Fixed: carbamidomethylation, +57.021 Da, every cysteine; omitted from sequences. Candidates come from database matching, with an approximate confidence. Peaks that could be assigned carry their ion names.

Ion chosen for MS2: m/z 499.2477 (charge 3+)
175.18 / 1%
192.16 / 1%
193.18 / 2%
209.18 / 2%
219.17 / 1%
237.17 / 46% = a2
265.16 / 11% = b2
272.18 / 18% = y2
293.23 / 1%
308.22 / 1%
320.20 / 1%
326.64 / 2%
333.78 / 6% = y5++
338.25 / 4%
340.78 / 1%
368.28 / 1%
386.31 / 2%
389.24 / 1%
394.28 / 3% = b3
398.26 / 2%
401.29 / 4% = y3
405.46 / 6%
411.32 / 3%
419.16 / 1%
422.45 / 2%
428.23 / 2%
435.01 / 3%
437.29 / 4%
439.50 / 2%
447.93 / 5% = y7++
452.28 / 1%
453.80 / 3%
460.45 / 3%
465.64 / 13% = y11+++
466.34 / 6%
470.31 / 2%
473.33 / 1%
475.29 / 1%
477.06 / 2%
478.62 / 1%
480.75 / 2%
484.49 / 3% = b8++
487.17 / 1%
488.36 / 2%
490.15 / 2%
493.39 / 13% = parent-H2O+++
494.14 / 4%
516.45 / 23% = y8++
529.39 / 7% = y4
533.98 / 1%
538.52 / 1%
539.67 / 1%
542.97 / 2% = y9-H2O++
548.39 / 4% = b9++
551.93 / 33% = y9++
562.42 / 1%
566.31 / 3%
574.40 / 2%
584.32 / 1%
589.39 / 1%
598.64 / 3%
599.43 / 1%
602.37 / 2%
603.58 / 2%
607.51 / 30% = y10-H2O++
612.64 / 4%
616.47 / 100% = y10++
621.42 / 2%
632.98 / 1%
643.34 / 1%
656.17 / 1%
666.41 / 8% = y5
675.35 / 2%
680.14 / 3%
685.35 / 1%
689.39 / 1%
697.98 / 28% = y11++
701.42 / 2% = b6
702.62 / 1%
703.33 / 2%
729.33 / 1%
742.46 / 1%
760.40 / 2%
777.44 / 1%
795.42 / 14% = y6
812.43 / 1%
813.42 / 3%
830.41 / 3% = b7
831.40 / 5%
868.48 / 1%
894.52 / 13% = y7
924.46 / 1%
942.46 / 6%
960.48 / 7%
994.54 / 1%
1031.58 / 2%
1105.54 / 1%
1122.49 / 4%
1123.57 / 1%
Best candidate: TYEAHVEHKEPR 0.99
Error: -0.2 ppm
Cleavages seen: 10 of 11
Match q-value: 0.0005
From protein: Tripartite motif-containing protein 72 (TRIM72, A0A6J0UQD9)
Protein positions: 393-404
Protein's organism: Pogona vitticeps

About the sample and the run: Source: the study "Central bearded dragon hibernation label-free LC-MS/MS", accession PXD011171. The sample was sourced from Pogona vitticeps. The enzyme used for digestion was trypsin. The measurements were made on Orbitrap Fusion Lumos. Expect fragment mass errors of up to 0.5 m/z.